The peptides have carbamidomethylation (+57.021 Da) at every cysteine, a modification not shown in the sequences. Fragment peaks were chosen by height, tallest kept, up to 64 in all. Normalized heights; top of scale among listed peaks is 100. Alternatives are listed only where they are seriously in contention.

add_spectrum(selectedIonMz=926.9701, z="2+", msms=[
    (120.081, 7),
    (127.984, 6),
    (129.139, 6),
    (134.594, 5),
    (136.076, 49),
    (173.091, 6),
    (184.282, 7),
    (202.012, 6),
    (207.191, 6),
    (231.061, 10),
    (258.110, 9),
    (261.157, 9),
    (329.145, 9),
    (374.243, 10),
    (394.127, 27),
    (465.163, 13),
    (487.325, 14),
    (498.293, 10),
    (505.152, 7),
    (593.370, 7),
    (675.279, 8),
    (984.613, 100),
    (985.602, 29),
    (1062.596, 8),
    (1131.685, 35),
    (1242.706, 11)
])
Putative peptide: N[Deamidated]DYAEQFPSVTLILNK
Est. probability: 0.98
Elemental formula: C84H129N19O28
Calculated monoisotopic mass: 1851.9254 Da
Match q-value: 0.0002
Neutral mass: 1851.926 Da
Order not shown by the fragments: N1-D2, E5-Q6, P8-L12, N15-K16
Ion assignments:
984.61	y9
136.08	Y immonium
1131.69	y10
394.13	b3
487.33	y4
465.16	b4
1242.71	y11-NH3
498.29	int. PSVTL
374.24	y3
231.06	b2
329.15	int. AEQ
258.11	int. EQ
261.16	y2
120.08	F immonium

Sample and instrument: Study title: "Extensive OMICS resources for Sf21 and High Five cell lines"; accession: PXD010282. Organisms in this study: Spodoptera frugiperda and Trichoplusia ni. Recorded for this sample: strain: High Five; material: cells; extract: tryptic peptides, high pH reversed-phase prefractionated; method: MaxQuant Andromeda peak list, HCD FTMS. The digesting enzyme was trypsin. Charge deconvolution was applied to those fragments whose charge was readable.